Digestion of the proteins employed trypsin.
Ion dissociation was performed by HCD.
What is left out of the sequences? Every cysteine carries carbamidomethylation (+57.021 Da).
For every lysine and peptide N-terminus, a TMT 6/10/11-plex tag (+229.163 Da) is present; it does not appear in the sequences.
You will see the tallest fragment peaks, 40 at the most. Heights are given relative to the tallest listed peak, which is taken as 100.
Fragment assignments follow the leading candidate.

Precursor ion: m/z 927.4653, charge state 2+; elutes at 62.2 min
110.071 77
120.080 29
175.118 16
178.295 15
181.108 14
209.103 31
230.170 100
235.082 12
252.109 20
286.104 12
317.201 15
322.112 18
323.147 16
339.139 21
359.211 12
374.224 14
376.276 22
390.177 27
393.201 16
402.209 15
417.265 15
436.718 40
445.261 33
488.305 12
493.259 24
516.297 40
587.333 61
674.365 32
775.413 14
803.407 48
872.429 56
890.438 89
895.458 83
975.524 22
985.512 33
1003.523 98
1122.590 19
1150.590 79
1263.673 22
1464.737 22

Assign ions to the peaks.
110.071 → imm. H
120.080 → imm. F
181.108 → int. HA-CO
209.103 → int. HA
230.170 → tag ion
252.109 → int. NH
317.201 → b1
323.147 → int. NHA
339.139 → int. SNH
374.224 → b2
390.177 → y3
417.265 → a3
445.261 → b3
516.297 → b4
587.333 → b5
674.365 → b6
775.413 → a7
803.407 → b7
872.429 → b8-H2O
890.438 → b8
975.524 → a9
985.512 → b9-H2O
1003.523 → b9
1122.590 → a10
1150.590 → b10
1263.673 → b11
1464.737 → b13

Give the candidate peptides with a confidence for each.
SGAAASESLFISNHAY [high, 99%]

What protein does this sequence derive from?
Fructose-bisphosphate aldolase A (Aldoa, P05064, Mus musculus), residues 349 to 364 (shared; other genes: 1).